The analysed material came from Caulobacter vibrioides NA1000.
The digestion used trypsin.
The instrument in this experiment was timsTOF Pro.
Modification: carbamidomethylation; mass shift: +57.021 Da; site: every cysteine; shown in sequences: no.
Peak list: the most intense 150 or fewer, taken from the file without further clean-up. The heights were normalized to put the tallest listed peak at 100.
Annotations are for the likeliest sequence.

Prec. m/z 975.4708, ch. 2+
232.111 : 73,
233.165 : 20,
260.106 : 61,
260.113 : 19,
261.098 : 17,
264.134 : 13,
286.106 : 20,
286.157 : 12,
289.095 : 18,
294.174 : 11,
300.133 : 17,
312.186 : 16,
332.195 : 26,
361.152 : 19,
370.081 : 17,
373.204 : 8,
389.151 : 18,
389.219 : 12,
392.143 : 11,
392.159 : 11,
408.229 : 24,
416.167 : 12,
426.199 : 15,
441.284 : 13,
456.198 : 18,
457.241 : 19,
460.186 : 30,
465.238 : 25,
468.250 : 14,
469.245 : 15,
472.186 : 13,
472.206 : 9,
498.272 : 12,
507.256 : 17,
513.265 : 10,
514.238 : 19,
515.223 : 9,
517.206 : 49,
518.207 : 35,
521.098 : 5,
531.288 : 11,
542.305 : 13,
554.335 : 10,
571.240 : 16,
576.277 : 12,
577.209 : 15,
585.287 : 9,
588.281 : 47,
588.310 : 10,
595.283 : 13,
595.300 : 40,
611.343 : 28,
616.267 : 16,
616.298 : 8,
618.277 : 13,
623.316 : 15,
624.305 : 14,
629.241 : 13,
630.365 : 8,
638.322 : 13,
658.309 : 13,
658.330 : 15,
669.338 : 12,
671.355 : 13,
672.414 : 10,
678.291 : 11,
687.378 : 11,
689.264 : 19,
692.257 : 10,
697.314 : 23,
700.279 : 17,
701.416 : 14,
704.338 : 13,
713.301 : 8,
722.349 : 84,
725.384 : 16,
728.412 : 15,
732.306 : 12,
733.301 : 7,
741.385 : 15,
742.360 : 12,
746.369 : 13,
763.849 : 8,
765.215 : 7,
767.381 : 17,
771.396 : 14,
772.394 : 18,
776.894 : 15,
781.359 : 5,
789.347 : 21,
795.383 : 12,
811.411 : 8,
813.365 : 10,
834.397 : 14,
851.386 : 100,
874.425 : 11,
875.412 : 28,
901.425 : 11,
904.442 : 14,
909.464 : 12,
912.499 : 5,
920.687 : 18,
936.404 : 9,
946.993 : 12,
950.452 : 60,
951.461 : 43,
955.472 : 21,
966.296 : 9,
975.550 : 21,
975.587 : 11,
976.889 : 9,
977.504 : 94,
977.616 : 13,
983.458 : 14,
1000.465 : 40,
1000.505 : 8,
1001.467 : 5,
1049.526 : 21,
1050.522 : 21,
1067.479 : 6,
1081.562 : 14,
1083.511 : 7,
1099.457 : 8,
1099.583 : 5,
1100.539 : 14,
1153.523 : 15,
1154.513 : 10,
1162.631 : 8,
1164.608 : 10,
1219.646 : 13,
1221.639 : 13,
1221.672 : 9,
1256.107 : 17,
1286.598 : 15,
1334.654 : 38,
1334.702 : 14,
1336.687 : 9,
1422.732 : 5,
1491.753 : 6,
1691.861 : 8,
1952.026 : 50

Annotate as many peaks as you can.
m/z 408.229: y4
m/z 465.238: y5
m/z 722.349: y8
m/z 851.386: y9
m/z 950.452: y10
m/z 1049.526: y11
m/z 1162.631: y12
m/z 1219.646: y13
m/z 1334.654: y14
m/z 260.106: b2
m/z 389.151: b3
m/z 460.186: b4
m/z 517.206: b5
m/z 616.267: b6
m/z 901.425: b9
m/z 1000.465: b10
m/z 576.277: y6-H2O
m/z 704.338: y8-H2O
m/z 772.394: y17-H2O^2
m/z 713.301: b7-H2O
m/z 232.111: a2
m/z 361.152: a3
m/z 588.281: a6
m/z 518.207: b5 M+1
m/z 951.461: y10 M+1
m/z 1001.467: b10 M+1
m/z 1050.522: y11 M+1

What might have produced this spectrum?
1. CVEAGVDGLVVEGAEGGGFK: 0.99

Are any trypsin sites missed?
The peptide contains none.

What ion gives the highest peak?
m/z 851.386: y9, the last 9 residues (EGAEGGGFK), charge 1+.